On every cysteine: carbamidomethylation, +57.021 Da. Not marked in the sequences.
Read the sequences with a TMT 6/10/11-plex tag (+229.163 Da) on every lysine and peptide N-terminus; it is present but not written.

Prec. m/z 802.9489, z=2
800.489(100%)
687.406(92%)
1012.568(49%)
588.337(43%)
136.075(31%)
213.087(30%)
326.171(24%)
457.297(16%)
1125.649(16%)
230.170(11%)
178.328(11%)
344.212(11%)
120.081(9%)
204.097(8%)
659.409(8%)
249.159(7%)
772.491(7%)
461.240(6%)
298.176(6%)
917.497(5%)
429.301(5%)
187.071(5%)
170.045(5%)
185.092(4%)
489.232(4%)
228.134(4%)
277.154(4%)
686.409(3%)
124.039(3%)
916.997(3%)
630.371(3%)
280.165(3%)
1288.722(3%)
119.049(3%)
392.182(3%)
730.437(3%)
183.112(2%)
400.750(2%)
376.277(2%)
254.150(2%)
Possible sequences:
- NIMVIPDLYLNA | 0.99
PTMs: only the fixed ones | Formula: C71[13C]4H122N15[15N]O20S | Precursor error: -0.9 ppm | Bonds covered: 9 of 11 | Protein match: Glutamate dehydrogenase 1, mitochondrial (GLUD1, P00367) | Observed mass: 1603.883 Da | Specificity: one end was not made by the enzyme
Annotation: 204.097 [y2 +NA] | 344.212 [b1 +N] | 457.297 [b2 +I] | 588.337 [b3 +M] | 687.406 [b4 +V] | 800.489 [b5 +I] | 1012.568 [b7 +PD] | 1125.649 [b8 +L] | 1288.722 [b9 +Y] | 187.071 [y2-NH3] | 429.301 [a2] | 659.409 [a4] | 772.491 [a5] | 185.092 [int. PD-CO] | 213.087 [int. PD] | 228.134 [int. LN] | 249.159 [int. LY-CO] | 277.154 [int. LY] | 326.171 [int. IPD] | 392.182 [int. DLY] | 489.232 [int. PDLY] | 136.075 [imm(Y)] | 230.170 [whole tag]

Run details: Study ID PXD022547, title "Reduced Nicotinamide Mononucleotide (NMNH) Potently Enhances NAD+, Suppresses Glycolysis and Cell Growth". Organism(s): Homo sapiens. Experimental condition: material: cultured cells. Proteins were digested with trypsin. Instrument: Orbitrap Fusion Lumos, HCD.